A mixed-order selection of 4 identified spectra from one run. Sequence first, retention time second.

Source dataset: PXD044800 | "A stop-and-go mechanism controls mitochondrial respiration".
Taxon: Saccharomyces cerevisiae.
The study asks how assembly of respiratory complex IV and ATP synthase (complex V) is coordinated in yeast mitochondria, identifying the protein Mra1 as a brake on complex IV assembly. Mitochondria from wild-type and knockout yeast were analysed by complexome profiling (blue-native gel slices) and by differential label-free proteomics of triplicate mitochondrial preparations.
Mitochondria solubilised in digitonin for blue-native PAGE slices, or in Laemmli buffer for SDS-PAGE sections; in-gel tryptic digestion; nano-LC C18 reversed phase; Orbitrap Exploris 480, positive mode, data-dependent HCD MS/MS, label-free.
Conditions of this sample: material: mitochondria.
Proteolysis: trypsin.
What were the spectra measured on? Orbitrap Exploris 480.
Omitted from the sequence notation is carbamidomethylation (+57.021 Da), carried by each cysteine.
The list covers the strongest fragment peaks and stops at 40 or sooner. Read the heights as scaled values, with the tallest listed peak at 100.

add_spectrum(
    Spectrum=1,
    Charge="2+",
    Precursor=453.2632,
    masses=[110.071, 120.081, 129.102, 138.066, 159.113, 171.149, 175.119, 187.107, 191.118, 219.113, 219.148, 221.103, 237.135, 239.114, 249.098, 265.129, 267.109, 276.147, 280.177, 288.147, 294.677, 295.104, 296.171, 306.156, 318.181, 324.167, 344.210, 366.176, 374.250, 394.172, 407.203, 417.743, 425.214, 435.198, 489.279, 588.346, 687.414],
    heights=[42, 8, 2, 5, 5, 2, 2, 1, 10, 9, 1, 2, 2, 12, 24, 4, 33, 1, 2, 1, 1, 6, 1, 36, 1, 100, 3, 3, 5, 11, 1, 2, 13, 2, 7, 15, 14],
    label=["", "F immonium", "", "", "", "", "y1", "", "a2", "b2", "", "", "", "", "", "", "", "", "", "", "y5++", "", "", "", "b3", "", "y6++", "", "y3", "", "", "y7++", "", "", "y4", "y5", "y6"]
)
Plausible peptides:
  AFVVDKAR (confidence 99%)
Eluted at 47.4 min

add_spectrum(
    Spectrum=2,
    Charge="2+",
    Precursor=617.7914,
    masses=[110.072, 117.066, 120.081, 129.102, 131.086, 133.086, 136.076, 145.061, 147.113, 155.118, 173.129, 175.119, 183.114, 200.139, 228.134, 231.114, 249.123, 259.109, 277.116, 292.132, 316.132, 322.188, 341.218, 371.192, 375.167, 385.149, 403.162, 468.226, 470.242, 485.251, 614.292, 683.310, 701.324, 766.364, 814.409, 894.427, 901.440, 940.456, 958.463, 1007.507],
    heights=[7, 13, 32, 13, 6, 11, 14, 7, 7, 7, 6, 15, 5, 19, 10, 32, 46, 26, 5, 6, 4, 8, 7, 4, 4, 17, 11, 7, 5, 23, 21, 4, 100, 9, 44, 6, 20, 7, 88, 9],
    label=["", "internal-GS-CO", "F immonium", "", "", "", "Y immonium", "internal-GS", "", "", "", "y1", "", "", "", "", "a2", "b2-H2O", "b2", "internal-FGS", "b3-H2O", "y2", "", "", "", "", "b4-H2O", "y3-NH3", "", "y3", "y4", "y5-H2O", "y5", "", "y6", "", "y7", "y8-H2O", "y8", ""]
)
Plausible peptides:
  EFGSLSEYFR (confidence 99%)
Eluted at 119.4 min

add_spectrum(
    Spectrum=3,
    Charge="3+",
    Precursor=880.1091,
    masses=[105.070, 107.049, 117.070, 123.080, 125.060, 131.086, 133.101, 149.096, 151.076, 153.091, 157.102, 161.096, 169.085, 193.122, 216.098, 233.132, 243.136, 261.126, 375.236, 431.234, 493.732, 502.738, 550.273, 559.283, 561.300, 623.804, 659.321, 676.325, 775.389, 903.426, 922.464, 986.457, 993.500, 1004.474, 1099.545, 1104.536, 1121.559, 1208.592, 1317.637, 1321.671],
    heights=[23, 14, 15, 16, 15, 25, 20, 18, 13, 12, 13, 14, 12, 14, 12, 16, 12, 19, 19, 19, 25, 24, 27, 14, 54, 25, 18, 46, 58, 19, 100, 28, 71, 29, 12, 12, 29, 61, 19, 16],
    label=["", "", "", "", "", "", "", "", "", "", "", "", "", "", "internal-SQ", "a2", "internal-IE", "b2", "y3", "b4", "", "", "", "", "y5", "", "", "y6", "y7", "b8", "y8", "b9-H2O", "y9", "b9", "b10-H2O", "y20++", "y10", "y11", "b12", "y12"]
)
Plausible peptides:
  M[+15.9949]LGLSQEQTIEALSQAFVDGQ[+0.9840]SLR (confidence 98%)
Eluted at 148.9 min

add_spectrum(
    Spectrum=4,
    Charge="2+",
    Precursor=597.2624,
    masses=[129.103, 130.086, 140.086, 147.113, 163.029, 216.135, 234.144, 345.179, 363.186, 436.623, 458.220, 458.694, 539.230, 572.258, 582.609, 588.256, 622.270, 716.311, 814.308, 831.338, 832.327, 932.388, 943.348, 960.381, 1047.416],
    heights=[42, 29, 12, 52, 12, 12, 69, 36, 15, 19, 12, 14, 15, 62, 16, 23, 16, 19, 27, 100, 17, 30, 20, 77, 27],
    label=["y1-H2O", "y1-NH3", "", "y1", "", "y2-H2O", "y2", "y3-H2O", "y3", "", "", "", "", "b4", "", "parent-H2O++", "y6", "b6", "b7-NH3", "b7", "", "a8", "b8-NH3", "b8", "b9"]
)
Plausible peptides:
  RWNN[+0.9840]GSDESK (confidence 95%)
Eluted at 25.4 min